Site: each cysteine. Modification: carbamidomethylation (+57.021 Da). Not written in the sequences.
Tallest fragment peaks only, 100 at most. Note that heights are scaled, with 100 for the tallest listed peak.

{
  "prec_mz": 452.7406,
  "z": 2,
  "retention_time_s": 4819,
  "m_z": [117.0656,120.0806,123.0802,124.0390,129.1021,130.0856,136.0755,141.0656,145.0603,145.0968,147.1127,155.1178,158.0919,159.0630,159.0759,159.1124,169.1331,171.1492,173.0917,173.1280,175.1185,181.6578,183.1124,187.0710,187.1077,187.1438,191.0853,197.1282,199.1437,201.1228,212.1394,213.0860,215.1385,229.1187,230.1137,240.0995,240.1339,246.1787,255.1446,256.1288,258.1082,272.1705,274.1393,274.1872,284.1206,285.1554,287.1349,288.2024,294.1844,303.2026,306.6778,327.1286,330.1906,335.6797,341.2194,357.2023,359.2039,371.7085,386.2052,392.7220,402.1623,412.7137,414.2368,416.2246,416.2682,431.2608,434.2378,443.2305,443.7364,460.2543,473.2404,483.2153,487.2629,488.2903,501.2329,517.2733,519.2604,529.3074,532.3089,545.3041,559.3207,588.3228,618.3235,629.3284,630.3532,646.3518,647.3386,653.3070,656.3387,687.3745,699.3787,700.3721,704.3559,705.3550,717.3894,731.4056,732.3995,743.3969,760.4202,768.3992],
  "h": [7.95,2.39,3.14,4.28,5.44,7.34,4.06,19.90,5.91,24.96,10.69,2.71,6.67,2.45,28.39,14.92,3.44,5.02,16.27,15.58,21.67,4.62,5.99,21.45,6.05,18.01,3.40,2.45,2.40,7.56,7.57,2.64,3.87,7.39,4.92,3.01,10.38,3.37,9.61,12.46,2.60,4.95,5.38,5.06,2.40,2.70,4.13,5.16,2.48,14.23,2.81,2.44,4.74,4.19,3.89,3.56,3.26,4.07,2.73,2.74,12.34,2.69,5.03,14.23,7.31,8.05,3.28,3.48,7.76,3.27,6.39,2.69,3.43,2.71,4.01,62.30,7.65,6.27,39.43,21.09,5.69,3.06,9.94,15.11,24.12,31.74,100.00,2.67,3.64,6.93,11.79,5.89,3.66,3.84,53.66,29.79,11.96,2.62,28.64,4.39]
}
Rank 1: GSLDTQGVK (99%)
Mods: none
Mass error: +0.5 ppm
Bonds covered: 7 of 8
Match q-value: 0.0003
From protein: Small ribosomal subunit protein uS12 (rpsL, P9WH63)
Protein positions: 100-108
Taxon: Mycobacterium tuberculosis
Observed mass: 903.467 Da
Interpreted peaks: 147.1127 [y1] | 246.1787 [y2] | 303.2026 [y3] | 431.2608 [y4] | 532.3089 [y5] | 647.3386 [y6] | 760.4202 [y7] | 145.0603 [b2] | 129.1021 [y1-H2O] | 130.0856 [y1-NH3] | 414.2368 [y4-NH3] | 629.3284 [y6-H2O] | 743.3969 [y7-NH3] | 371.7085 [y7-H2O^2] | 240.1339 [b3-H2O] | 117.0656 [a2] | 443.7364 [parent-H2O^2] | 285.1554 [int QGV] | 287.1349 [int TQG] | 386.2052 [int TQGV] | 402.1623 [int DTQG]
Another precursor seems to contribute: GEATEQLR/2 at m/z 452.23, with 175.1185 [y1] | 187.0710 [b2] | 258.1082 [b3] | 288.2024 [y2] | 545.3041 [y4] | 646.3518 [y5] | 717.3894 [y6]

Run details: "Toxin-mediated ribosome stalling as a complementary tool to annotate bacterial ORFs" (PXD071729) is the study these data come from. Species of origin: Mycobacterium tuberculosis H37Rv. The sample was digested using trypsin. Spectra were acquired on Orbitrap Eclipse.